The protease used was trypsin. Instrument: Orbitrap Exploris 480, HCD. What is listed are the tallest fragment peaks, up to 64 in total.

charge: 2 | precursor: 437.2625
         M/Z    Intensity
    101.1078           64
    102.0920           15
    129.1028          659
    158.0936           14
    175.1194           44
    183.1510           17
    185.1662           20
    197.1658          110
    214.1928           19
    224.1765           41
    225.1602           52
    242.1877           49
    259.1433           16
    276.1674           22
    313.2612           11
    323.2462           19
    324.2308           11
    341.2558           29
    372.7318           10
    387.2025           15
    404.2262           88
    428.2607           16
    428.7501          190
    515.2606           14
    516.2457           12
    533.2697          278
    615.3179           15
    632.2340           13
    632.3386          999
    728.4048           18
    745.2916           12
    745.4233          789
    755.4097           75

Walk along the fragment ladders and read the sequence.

The 2+ precursor ion, m/z 437.2625, has neutral mass 872.510 Da.

Reading from the C-terminal end, the y series starts at water plus a proton (19.018):
y1 175.1194: +156.1016 = R
y2 276.1674: +101.0480 = T
y3 404.2262: +128.0588 = Q
y4 533.2697: +129.0435 = E
y5 632.3386: +99.0689 = V
y6 745.4233: +113.0847 = L/I
Spacing between the final y ion and MH+: 128.09 = K

The b series is read from the N-terminus and starts from a proton (1.007):
b2 242.1877: +241.1804 = maybe K + L/I; order not shown
b3 341.2558: +99.0681 = V

This spectrum was matched to KLVEQTR, which has a computed mass of 872.508 Da. Note that the steps do not separate L from I.

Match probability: 0.99
Fragment annotation: 175.1194 = y1 | 276.1674 = y2 | 404.2262 = y3 | 533.2697 = y4 | 632.3386 = y5 | 745.4233 = y6 | 242.1877 = b2 | 341.2558 = b3 | 158.0936 = y1-NH3 | 259.1433 = y2-NH3 | 387.2025 = y3-NH3 | 515.2606 = y4-H2O | 516.2457 = y4-NH3 | 615.3179 = y5-NH3 | 224.1765 = b2-H2O | 225.1602 = b2-NH3 | 323.2462 = b3-H2O | 324.2308 = b3-NH3 | 101.1078 = a1 | 214.1928 = a2 | 313.2612 = a3 | 428.2607 = prec-H2O(2+) | 428.7501 = prec-NH3(2+)